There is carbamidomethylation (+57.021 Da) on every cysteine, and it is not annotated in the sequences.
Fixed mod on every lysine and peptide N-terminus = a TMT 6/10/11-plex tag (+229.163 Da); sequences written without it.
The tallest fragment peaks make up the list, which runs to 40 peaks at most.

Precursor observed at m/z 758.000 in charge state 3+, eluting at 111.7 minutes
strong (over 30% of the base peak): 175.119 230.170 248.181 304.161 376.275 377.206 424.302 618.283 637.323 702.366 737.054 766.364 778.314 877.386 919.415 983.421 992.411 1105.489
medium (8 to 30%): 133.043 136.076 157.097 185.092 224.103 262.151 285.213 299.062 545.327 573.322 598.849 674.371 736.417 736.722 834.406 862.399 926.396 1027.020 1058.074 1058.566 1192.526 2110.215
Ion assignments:
C(cam) immonium	133.04
Y immonium	136.08
internal PS-CO	157.10
y1	175.12
internal PS	185.09
cleaved tag	230.17
y2	304.16
b1	377.21
b3-CH4SO	573.32
y5	618.28
b3	637.32
b4-CH4SO	702.37
b4	766.36
y6	778.31
b5-CH4SO	862.40
y7	877.39
b6-CH4SO	919.42
b5	926.40
b6	983.42
y8	992.41
y9	1105.49
y10	1192.53
Putative peptide: M[Oxidation]PYECGPSLDVCAQDER (99%)
Modifications: oxidation on M1; Matched intensity: 74%; Cleavages seen: 13 of 16; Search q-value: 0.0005; Protein: Complement component C7 (C7, P10643); Protein's organism: Homo sapiens; Order not shown by the fragments: P2-Y3, A13-D15

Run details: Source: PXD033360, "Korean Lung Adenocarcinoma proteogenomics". Taxon: Homo sapiens. Protein digestion was performed with trypsin. Instrument: Q Exactive, HCD.